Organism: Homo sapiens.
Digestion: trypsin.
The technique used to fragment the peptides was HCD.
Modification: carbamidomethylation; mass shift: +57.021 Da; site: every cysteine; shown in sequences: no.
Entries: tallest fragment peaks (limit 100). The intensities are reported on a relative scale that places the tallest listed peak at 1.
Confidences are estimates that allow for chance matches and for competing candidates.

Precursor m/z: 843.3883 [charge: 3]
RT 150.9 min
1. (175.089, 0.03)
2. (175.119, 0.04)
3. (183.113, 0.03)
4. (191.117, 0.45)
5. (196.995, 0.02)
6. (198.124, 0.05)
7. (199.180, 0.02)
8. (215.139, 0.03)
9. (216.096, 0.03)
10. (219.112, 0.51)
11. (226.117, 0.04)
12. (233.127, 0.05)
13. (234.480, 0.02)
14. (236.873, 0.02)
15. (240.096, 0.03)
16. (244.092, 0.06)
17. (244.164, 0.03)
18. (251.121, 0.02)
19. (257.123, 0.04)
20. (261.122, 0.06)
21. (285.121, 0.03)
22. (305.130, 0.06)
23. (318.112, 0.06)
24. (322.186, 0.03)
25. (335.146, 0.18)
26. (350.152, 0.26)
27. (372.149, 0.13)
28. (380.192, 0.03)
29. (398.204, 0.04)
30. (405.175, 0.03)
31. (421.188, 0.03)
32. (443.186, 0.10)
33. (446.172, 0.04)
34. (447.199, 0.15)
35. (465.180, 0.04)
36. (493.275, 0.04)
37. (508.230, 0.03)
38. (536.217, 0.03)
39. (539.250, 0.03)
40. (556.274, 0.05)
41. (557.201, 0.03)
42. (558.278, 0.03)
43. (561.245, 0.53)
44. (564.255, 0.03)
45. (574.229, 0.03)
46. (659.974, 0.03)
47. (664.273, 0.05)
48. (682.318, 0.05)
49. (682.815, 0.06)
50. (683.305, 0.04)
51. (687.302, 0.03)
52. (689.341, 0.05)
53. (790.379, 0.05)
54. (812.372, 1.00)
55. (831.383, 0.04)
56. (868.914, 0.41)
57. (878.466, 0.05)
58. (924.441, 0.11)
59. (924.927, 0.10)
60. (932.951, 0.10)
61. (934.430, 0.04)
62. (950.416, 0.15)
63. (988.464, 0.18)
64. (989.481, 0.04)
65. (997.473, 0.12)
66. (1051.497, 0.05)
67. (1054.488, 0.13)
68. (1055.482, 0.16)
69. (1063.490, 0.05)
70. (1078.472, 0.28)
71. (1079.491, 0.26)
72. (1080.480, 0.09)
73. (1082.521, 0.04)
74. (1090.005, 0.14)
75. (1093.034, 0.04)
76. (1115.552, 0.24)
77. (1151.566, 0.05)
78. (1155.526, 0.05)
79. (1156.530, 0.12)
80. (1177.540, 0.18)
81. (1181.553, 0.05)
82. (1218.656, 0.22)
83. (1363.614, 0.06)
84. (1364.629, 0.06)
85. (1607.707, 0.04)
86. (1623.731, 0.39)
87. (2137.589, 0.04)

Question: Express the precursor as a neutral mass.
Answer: Evaluating 3 × (m/z − 1.00728) gives 2527.143 Da.

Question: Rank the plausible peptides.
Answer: AFMADQQLPYWVQCTKPECR
Probability: 99%
Also possible: n/a

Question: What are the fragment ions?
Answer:
mz,ion
175.119,y_1
191.117,a_2
216.096,int DQ-CO
219.112,b_2
233.127,int PY-CO
244.092,int DQ
257.123,int QQ
261.122,int PY
318.112,int MAD
335.146,y_2
350.152,b_3
372.149,int DQQ
421.188,b_4
443.186,int ADQQ
446.172,int MADQ
447.199,int PYW
465.180,int FMAD
536.217,b_5
561.245,y_4
664.273,b_6
682.318,y_10 2+
682.815,y_10 2+ isotope
689.341,y_5
790.379,y_6
812.372,y_12 2+
868.914,y_13 2+
924.441,y_14-NH3 2+
932.951,y_14 2+
950.416,y_7
988.464,y_15-NH3 2+
1054.488,y_16 2+
1078.472,y_8
1090.005,y_17 2+
1155.526,y_18 2+
1177.540,y_9
1363.614,y_10
1364.629,y_10 isotope
1623.731,y_12

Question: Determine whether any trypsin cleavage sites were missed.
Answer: None.